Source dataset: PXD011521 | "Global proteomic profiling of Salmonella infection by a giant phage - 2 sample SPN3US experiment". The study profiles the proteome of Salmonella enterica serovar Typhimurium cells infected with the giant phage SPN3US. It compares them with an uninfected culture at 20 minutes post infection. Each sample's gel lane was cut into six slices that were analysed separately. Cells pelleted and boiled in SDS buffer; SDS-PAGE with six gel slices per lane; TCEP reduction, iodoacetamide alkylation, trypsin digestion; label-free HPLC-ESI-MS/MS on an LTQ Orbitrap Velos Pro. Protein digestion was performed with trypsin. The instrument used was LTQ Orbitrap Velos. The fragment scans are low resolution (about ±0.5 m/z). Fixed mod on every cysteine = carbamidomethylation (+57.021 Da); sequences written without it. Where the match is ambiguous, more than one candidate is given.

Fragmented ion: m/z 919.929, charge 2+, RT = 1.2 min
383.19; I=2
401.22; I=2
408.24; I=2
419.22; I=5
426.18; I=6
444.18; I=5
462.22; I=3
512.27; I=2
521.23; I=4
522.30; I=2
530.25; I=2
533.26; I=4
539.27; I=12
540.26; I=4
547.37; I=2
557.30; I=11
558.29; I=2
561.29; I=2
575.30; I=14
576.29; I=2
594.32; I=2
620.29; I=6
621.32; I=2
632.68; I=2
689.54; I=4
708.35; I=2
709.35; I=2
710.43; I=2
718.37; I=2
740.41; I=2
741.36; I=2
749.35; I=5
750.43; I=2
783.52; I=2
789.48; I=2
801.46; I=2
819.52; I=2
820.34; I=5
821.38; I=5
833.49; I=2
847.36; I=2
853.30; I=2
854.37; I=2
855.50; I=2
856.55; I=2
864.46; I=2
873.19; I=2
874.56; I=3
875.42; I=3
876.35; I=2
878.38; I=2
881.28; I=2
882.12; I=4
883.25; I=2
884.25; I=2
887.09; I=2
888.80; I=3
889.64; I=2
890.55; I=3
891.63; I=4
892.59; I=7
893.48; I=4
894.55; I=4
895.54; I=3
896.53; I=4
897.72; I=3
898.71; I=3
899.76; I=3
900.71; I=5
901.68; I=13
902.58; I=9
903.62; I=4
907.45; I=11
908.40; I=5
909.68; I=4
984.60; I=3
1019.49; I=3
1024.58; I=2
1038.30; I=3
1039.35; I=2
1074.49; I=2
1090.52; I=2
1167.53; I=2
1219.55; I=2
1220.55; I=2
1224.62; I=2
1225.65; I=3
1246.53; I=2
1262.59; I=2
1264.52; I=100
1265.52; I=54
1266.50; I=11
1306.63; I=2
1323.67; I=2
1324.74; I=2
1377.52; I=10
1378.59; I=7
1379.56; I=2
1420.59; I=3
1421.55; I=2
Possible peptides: {"SSSSLLPEMSAESNPFR": "high"}
PTMs: none | Calculated mass: 1837.8516 Da | Bond coverage: 9 of 16 | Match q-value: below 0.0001 | Observed mass: 1837.843 Da
Peak labels: 419.22 y3; 533.26 y4; 620.29 y5; 749.35 y6; 820.34 y7; 907.45 y8; 1264.52 y11; 1377.52 y12; 462.22 b5; 575.30 b6; 801.46 b8; 1019.49 b10; 1090.52 b11; 1219.55 b12; 1306.63 b13; 1420.59 b14; 1246.53 y11-H2O; 444.18 b5-H2O; 557.30 b6-H2O; 547.37 a6; 558.29 b6-H2O isotope; 576.29 b6 isotope; 621.32 y5 isotope; 750.43 y6 isotope; 908.40 y8 isotope; 1220.55 b12 isotope; 1265.52 y11 isotope; 1378.59 y12 isotope; 1421.55 b14 isotope